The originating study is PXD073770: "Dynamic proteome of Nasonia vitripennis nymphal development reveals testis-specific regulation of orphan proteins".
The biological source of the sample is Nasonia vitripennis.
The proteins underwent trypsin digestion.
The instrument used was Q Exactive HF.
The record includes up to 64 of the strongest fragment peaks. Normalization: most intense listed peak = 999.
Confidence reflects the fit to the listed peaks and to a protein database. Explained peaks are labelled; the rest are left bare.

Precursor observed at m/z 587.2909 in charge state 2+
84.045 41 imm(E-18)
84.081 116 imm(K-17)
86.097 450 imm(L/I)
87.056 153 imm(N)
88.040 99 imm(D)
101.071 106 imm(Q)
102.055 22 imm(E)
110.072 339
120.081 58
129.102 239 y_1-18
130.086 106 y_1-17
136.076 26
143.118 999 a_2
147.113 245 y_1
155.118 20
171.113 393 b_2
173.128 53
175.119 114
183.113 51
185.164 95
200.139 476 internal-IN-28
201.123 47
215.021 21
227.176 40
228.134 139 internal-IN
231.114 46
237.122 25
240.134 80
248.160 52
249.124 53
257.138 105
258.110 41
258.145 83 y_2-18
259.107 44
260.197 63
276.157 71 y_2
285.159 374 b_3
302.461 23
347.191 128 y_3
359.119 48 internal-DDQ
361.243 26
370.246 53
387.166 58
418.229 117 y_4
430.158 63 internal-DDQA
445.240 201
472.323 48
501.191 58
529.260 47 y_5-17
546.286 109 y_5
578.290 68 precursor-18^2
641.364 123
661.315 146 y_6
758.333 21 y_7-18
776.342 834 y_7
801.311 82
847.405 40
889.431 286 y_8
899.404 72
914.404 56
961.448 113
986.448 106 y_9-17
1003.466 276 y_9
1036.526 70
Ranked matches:
  GINIDDQAAEK 99%
Chemical formula: C48H80N14O20
Precursor mass error: -0.1 ppm
Explained intensity: 73%
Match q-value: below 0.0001
Species: Nasonia vitripennis